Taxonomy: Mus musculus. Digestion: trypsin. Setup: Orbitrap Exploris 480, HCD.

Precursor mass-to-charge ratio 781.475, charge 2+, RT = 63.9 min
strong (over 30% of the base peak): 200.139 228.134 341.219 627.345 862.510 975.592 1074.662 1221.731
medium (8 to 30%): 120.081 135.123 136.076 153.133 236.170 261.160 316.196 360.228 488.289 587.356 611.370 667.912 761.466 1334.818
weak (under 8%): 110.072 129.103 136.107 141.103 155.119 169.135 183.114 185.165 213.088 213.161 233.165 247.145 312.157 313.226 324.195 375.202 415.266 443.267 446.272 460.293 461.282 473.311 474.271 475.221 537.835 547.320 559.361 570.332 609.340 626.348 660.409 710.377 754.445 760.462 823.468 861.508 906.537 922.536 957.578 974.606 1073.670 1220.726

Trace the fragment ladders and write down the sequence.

The precursor has m/z 781.475 and charge 2+, which gives a neutral mass of 1560.935 Da.

y series, read from the C-terminus, beginning at water plus a proton (19.018):
y1 153.133: +134.115 = K(+6.02)
y2 316.196: +163.063 = Y
y3 415.266: +99.070 = V
y5 627.345: +212.079 = a gap that could be D + P
y6 761.466: +134.121 = K(+6.02)
y7 862.510: +101.044 = T
y8 975.592: +113.082 = L/I
y9 1074.662: +99.070 = V
y10 1221.731: +147.069 = F
y11 1334.818: +113.087 = L/I
From the final y ion to the whole peptide (MH+): 227.12 = a gap that could be A + R, or L/I + N, or Q + V

b ladder from the N-terminus, baseline proton = 1.007:
b2 228.134: +227.127 = a gap that could be A + R, or L/I + N, or Q + V
b3 341.219: +113.085 = L/I
b4 488.289: +147.070 = F
b5 587.356: +99.067 = V

So far the sequence reads (227.127 Da)LFVLTK(+6.02)(212.079 Da)VYK(+6.02), with masses in place of the unread parts. L = Leu or Ile.

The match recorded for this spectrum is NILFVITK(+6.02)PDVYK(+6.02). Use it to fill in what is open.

The gap of 227.127 is NI, calculated 227.127.
The gap of 212.079 is PD, calculated 212.080.
Its calculated mass is 1560.932 Da, and the precursor gives 1560.935.

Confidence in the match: 99%
Peak identities: 120.081 Imm-F, 135.123 y1-H2O, 136.076 Imm-Y, 136.107 y1-NH3, 153.133 y1, 185.165 int. VI-CO, 200.139 a2, 213.088 int. PD, 213.161 int. VI, 228.134 b2, 233.165 int. LF-CO, 236.170 int. TK(+6.02), 247.145 int. FV, 261.160 int. LF, 312.157 int. PDV, 313.226 a3, 316.196 y2, 324.195 b3-NH3, 341.219 b3, 360.228 int. LFV, 415.266 y3, 446.272 int. K(+6.02)PDV, 460.293 a4, 473.311 int. ILFV, 475.221 int. PDVY, 488.289 b4, 537.835 y9++, 559.361 a5, 570.332 b5-NH3, 587.356 b5, 609.340 y5-H2O, 611.370 y10++, 627.345 y5, 667.912 y11++, 761.466 y6, 862.510 y7, 957.578 y8-H2O, 975.592 y8, 1074.662 y9, 1221.731 y10, 1334.818 y11